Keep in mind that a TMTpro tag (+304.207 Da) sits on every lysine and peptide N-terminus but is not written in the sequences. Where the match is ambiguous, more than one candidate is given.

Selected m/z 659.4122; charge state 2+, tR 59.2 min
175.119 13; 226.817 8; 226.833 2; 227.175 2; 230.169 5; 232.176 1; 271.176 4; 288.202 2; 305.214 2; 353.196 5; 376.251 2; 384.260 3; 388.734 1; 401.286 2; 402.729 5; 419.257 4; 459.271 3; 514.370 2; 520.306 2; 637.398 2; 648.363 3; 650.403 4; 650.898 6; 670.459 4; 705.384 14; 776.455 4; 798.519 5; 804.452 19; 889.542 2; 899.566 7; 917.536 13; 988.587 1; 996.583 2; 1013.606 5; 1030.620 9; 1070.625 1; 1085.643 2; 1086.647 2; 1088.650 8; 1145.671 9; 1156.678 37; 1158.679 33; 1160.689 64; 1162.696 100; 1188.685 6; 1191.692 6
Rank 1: NTQGVILIR - 0.99
Molecular formula: C52[13C]7H105N15[15N]2O16
Calculated mass: 1316.8101 Da
Matched intensity: 28%
Precursor neutral mass: 1316.810 Da
Order not shown by the fragments: none
Interpreted peaks:
y1+: 175.119
y2+: 288.202
y3+: 401.286
y4+: 514.370
y6+: 670.459
y7+: 798.519
y8+: 899.566
b1+: 419.257
b2+: 520.306
b3+: 648.363
b4+: 705.384
b5+: 804.452
b6+: 917.536
b7+: 1030.620
y2-NH3+: 271.176
y3-NH3+: 384.260
a5+: 776.455
a6+: 889.542
prec-H2O++: 650.403
prec-NH3++: 650.898
whole tag: 305.214

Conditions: Proteins were digested with trypsin. The instrument in this experiment was Orbitrap Fusion Lumos.